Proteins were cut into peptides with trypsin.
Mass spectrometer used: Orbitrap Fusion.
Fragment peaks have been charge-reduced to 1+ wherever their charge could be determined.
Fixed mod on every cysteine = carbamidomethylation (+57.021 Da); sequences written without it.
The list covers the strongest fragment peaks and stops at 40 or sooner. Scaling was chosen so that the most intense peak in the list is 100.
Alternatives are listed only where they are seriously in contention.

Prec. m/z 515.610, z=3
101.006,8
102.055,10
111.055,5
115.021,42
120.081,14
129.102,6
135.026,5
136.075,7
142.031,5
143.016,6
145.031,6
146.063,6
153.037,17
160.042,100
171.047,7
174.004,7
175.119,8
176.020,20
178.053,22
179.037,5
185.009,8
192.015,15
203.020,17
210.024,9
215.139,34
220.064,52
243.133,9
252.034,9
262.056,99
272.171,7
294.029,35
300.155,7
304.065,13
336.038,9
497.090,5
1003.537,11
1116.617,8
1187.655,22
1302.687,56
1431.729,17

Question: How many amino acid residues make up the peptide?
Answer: It has 13 residues.

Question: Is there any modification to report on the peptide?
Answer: No, there is none to report.

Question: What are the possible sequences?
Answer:
1) LEDALAYVNQRPR, very high, 99%

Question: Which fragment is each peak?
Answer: y(11)+ = 1302.687; a(2)+ = 215.139; y(10)+ = 1187.655; y(12)+ = 1431.729; y(8)+ = 1003.537; imm E = 102.055; b(2)+ = 243.133; y(9)+ = 1116.617; y(1)+ = 175.119; y(2)+ = 272.171; imm Y = 136.075; int. DAL = 300.155

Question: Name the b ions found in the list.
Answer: b2.

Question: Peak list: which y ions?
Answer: y1, y2, y8, y9, y10, y11 and y12.

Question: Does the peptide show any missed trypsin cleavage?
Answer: No site was missed.